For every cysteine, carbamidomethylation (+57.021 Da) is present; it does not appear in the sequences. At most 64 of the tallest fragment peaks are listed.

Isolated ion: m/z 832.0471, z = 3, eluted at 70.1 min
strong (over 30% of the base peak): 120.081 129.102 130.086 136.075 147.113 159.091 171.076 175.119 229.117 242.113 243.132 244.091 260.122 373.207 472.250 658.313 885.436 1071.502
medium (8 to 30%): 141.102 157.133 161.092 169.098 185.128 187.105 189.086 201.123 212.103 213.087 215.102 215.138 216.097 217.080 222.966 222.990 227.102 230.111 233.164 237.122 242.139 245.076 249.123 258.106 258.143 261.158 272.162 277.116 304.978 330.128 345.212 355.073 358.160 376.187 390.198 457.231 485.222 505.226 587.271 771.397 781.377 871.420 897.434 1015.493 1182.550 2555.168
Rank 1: TSALLFSSDEEDQWNIADSHTK
Confidence: highly likely
Elemental formula: C107H160N28O41; Precursor error: -4.0 ppm; Explained intensity: 62%; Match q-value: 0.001
Ion assignments:
mz,ion
120.081,F immonium
242.113,b3-H2O
171.076,b2-H2O
129.102,y1-H2O
260.122,b3
658.313,y6
147.113,y1
373.207,b4
130.086,y1-NH3
159.091,W immonium
885.436,y8
472.250,y4
244.091,int DQ
233.164,int LF-CO
185.128,int AL
245.076,int DE
261.158,int LF
587.271,y5
161.092,a2
771.397,y7
1182.550,y10-NH3
345.212,a4
189.086,b2
157.133,int AL-CO
272.162,int SAL
216.097,int DQ-CO
217.080,int DE-CO

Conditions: Species of origin: Mus musculus. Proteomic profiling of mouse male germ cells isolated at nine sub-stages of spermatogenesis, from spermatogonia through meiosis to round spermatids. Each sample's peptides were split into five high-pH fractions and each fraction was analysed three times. Experimental condition: material: male germ cells; fraction: fraction 1. Proteins were proteolysed with trypsin. For these measurements the instrument was Q Exactive HF and fragmentation was done by HCD.